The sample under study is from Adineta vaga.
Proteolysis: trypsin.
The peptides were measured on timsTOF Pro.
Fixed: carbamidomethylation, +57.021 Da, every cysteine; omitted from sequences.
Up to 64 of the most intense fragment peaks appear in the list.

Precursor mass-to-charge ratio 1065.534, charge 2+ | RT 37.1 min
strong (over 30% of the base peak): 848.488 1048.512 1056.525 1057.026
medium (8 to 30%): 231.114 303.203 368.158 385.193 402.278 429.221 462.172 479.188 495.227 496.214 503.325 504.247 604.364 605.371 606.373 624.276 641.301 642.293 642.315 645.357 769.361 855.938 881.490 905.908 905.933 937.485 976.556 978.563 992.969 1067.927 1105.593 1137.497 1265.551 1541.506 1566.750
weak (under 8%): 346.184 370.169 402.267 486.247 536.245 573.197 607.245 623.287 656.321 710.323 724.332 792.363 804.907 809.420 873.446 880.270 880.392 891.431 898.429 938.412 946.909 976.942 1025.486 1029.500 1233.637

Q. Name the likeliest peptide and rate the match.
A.
  QQQQQQQQEQPFTTVVGK [secure]

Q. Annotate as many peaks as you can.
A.
303.203,y3
368.158,b3-NH3
402.267,y4
495.227,b4-H2O
496.214,b4-NH3
503.325,y5
604.364,y6
623.287,b5-H2O
624.276,b5-NH3
641.301,b5
769.361,b6
809.420,y14(2+)
848.488,y8
873.446,y15(2+)
880.392,b7-NH3
937.485,y16(2+)
976.556,y9
1025.486,b8
1056.525,precursor-H2O(2+)
1057.026,precursor-NH3(2+)
1105.593,y10
1137.497,b9-NH3
1233.637,y11
1265.551,b10-NH3